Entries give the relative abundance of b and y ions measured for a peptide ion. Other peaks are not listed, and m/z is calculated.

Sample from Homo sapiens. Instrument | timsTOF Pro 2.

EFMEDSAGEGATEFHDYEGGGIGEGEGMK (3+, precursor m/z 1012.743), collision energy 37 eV
> [277.118,54] b2
> [408.159,54] b3
> [521.239,59] y5
> [537.201,80] b4
> [650.281,100] y6
> [652.228,69] b5
> [707.303,90] y7
> [739.260,30] b6
> [768.325,68] y15^2
> [810.297,73] b7
> [841.859,34] y16^2
> [867.319,14] b8
> [906.381,76] y17^2
> [934.430,54] y10
> [956.905,63] y18^2
> [958.868,35] b17^2
> [991.451,66] y11
> [992.423,28] y19^2
> [996.362,30] b9
> [1020.934,89] y20^2
> [1023.389,65] b18^2
> [1085.455,35] y21^2
> [1113.966,37] y22^2
> [1120.494,18] y12
> [1124.420,15] b11
> [1149.484,37] y23^2
> [1193.000,15] y24^2
> [1250.514,34] y25^2
> [1315.035,18] y26^2
> [1354.510,72] b13
> [1380.555,56] y27^2
> [1535.643,37] y15

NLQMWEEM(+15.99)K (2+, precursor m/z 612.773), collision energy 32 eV
> [228.134,100] b2
> [294.148,53] y2
> [356.193,79] b3
> [423.191,38] y3
> [487.233,11] b4
> [552.233,85] y4
> [673.313,71] b5
> [738.313,96] y5
> [869.353,48] y6
> [997.412,12] y7
> [1078.433,12] b8

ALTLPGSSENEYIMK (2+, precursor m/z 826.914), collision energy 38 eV
> [278.153,50] y2
> [286.176,100] b3
> [391.237,25] y3
> [399.260,57] b4
> [553.334,22] b6
> [554.301,25] y4
> [640.366,23] b7
> [683.343,66] y5
> [727.398,51] b8
> [797.386,10] y6
> [926.429,24] y7
> [1013.461,44] y8
> [1100.493,27] y9
> [1157.514,14] y10
> [1254.567,69] y11

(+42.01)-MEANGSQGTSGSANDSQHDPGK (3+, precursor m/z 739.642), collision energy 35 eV
> [301.187,100] y3
> [303.101,94] b2
> [374.138,26] b3
> [499.220,38] y9^2
> [534.739,55] y10^2
> [545.202,48] b5
> [650.282,45] y13^2
> [681.331,24] y6
> [700.805,45] y14^2
> [729.316,61] y15^2
> [768.363,28] y7
> [793.346,62] y16^2
> [836.862,53] y17^2
> [865.372,48] y18^2
> [922.394,52] y19^2
> [957.912,14] y20^2
> [997.433,13] y9
> [1022.434,71] y21^2
> [1212.524,11] y12
> [1400.604,11] y14

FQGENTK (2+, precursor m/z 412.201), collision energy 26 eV
> [248.160,50] y2
> [333.156,22] b3
> [362.203,11] y3
> [462.198,49] b4
> [548.267,59] y5
> [676.326,100] y6

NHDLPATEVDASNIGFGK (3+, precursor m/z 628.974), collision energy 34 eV
> [204.134,5] y2
> [252.109,10] b2
> [351.203,49] y3
> [367.136,48] b3
> [397.214,28] y8^2
> [408.224,57] y4
> [439.704,22] b8^2
> [480.220,100] b4
> [521.308,40] y5
> [568.783,5] y11^2
> [577.273,14] b5
> [582.270,38] b11^2
> [635.351,41] y6
> [648.310,68] b6
> [722.383,33] y7
> [739.350,30] b14^2
> [749.358,10] b7
> [793.420,29] y8
> [878.400,23] b8
> [908.447,25] y9
> [977.469,10] b9
> [1007.516,33] y10

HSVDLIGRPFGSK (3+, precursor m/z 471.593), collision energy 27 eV
> [225.098,62] b2
> [234.145,100] y2
> [291.166,24] y3
> [324.167,62] b3
> [431.251,47] y8^2
> [438.235,62] y4
> [439.194,77] b4
> [439.746,97] b8^2
> [487.793,76] y9^2
> [488.272,30] b9^2
> [535.287,86] y5
> [545.306,69] y10^2
> [552.278,32] b5
> [561.806,74] b10^2
> [590.317,63] b11^2
> [594.840,38] y11^2
> [633.833,71] b12^2
> [638.356,24] y12^2
> [665.362,44] b6
> [691.389,46] y6
> [748.410,78] y7
> [861.494,12] y8
> [878.484,22] b8
> [1089.605,56] y10